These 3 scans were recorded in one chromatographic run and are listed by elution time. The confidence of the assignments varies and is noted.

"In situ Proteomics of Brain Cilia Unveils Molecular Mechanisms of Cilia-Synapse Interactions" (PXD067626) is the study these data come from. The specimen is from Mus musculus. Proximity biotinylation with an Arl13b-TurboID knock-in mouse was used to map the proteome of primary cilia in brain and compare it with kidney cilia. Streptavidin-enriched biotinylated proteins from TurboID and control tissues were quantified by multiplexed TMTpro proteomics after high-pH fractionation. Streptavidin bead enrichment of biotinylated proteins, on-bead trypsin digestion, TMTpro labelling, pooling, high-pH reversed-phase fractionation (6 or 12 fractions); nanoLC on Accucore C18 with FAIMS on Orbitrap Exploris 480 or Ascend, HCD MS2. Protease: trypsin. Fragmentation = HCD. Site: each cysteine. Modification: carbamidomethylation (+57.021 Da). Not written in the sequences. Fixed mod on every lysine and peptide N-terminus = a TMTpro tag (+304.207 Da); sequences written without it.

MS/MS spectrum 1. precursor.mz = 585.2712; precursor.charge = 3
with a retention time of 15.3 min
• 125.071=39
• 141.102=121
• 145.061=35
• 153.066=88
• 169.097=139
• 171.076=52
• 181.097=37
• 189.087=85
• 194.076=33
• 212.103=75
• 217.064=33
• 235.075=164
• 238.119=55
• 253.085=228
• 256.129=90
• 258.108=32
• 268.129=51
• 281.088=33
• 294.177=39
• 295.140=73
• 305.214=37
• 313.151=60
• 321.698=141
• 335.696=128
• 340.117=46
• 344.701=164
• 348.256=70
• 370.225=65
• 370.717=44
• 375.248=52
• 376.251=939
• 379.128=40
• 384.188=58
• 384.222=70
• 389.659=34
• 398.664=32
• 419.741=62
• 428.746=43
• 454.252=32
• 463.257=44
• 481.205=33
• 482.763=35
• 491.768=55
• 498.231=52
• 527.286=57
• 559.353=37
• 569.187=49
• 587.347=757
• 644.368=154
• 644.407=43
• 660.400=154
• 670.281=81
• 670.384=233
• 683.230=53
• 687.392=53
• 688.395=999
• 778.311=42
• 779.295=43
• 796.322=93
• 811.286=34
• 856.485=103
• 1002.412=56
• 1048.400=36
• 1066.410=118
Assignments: 253.085 -> y2, 340.117 -> y3, 569.187 -> y6, 683.230 -> y7, 811.286 -> y9, 1066.410 -> y12, 376.251 -> b1, 587.347 -> b3, 688.395 -> b4, 856.485 -> b6, 189.087 -> y2-CH4SO, 235.075 -> y2-H2O, 379.128 -> y4-H2O, 1002.412 -> y12-CH4SO, 1048.400 -> y12-H2O, 670.384 -> b4-H2O, 348.256 -> a1, 559.353 -> a3, 660.400 -> a4, 141.102 -> int PA-CO, 145.061 -> int SG, 169.097 -> int PA, 212.103 -> int PN, 238.119 -> int PAS-H2O, 256.129 -> int PAS, 295.140 -> int PNT-H2O, 313.151 -> int PNT, 384.188 -> int NTPA, 498.231 -> int PASGAN, 305.214 -> tag ion
Likeliest peptide: APNTPASGANGDGSM[Oxidation]S [high]
Mods: oxidation on M15; Chemical formula: C63[13C]7H113N19[15N]2O29S; Cleavages seen: 9 of 15; Protein match: Protease 1 (P15636); Position in protein: 287-302

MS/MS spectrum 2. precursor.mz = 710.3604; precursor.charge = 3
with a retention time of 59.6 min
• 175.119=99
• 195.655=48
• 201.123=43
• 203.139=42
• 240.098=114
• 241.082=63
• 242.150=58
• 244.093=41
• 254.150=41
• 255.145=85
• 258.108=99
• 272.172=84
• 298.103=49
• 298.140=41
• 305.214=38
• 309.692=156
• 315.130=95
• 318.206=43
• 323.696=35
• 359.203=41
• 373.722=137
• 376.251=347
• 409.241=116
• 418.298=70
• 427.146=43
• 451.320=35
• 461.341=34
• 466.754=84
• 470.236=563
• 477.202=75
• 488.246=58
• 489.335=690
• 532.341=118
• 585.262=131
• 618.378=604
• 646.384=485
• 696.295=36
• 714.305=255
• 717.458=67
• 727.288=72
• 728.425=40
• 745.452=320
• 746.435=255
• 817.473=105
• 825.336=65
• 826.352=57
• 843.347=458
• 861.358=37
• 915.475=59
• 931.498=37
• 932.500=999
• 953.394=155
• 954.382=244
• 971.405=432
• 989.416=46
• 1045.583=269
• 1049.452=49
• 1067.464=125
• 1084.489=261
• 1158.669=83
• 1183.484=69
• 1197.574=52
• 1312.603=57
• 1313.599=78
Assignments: no assignments
Likeliest peptide: not identified

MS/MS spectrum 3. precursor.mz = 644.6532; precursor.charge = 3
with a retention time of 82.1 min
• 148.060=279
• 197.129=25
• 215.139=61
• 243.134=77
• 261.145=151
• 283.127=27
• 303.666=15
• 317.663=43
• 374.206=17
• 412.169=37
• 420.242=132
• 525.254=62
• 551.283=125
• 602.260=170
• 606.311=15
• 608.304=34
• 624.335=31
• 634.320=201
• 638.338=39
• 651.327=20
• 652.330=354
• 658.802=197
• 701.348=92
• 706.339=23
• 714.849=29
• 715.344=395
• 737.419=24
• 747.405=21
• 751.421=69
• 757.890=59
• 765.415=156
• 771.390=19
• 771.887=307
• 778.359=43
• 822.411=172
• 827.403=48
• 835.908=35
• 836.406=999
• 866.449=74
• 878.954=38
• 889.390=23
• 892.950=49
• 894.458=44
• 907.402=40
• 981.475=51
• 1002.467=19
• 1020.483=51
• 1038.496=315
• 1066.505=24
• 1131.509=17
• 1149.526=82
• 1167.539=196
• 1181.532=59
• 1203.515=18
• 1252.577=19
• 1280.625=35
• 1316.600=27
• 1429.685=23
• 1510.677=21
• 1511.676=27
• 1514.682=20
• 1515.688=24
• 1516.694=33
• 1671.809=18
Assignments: no assignments
Likeliest peptide: unidentified